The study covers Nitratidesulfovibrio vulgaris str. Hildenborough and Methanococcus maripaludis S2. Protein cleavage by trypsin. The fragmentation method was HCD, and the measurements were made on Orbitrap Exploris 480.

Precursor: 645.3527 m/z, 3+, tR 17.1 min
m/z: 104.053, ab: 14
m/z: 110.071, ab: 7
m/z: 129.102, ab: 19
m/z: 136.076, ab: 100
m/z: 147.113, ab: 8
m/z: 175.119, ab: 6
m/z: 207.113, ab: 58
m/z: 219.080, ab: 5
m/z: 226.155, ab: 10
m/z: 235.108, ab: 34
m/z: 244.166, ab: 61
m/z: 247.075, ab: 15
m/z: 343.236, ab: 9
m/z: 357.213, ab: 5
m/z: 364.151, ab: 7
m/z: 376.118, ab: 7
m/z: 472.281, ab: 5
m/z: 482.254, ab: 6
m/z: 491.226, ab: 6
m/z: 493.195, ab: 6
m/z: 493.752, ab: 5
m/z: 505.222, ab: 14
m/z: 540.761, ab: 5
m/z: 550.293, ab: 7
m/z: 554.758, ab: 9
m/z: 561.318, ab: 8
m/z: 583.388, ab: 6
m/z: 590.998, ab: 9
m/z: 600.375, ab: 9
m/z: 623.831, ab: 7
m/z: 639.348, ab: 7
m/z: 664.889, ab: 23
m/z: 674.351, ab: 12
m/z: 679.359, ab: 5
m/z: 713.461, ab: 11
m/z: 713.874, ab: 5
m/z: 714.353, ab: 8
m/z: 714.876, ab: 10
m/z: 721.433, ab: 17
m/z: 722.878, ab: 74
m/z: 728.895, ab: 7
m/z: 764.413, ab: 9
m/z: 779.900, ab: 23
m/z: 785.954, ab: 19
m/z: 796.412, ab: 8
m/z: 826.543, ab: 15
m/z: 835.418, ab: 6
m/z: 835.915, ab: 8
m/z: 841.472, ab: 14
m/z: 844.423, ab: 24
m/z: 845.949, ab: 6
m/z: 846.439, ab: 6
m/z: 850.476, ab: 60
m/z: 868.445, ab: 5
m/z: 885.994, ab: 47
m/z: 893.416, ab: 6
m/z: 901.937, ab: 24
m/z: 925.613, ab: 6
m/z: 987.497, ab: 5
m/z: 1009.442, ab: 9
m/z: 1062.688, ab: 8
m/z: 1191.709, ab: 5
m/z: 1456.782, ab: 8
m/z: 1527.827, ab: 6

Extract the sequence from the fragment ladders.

The precursor m/z of 645.3527 at charge 3+ translates to a neutral mass of 1933.036 Da.

Take water plus a proton (19.018) as the start and read the y series from the C-terminus:
y1 147.113: +128.095 = K
y2 244.166: +97.053 = P
y3 343.236: +99.070 = V
y4 472.281: +129.045 = E
y5 600.375: +128.094 = K
y6 713.461: +113.086 = L/I
y7 826.543: +113.082 = L/I
y8 925.613: +99.070 = V
y10 1191.709: +266.096 = a gap (could be E + H, in either order)
Beyond the last y ion, up to the whole peptide (MH+): 742.33 = a gap, not read here

b series | from N-terminus | start H+ (1.007):
b2 235.108: +234.101 = a gap (could be A + Y, or F + S, or H + P, in either order)
b3 364.151: +129.043 = E
b4 493.195: +129.044 = E
b? 1009.442: +516.247 = a gap, not read here

Across the two ladders, b 493.195 to the complement of y 1191.709: 250.15 = a gap (could be H + L/I, in either order)

Result: <234.101>EE<250.15><266.096>VLLKEVPK, incomplete where a mass is shown. Any L could be I.

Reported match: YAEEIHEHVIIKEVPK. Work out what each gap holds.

234.101: YA, 234.100 by calculation
250.15: IH, 250.143 by calculation
266.096: EH, 266.102 by calculation
Whole peptide: calculated 1933.031 Da, measured 1933.036.

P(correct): 99%
Fragment annotation: 110.07 [H immonium]; 129.10 [y_1-H2O]; 136.08 [Y immonium]; 147.11 [y_1]; 207.11 [a_2]; 226.16 [y_2-H2O]; 235.11 [b_2]; 244.17 [y_2]; 343.24 [y_3]; 357.21 [KEV internal]; 364.15 [b_3]; 472.28 [y_4]; 493.20 [b_4]; 505.22 [b_8++]; 554.76 [b_9++]; 591.00 [y_15+++]; 600.38 [y_5]; 639.35 [precursor-H2O+++]; 664.89 [y_11++]; 713.46 [y_6]; 721.43 [y_12++]; 722.88 [b_12-H2O++]; 785.95 [y_13++]; 796.41 [b_13++]; 826.54 [y_7]; 841.47 [y_14-H2O++]; 845.95 [b_14++]; 850.48 [y_14++]; 885.99 [y_15++]; 925.61 [y_8]; 1009.44 [b_8]; 1191.71 [y_10]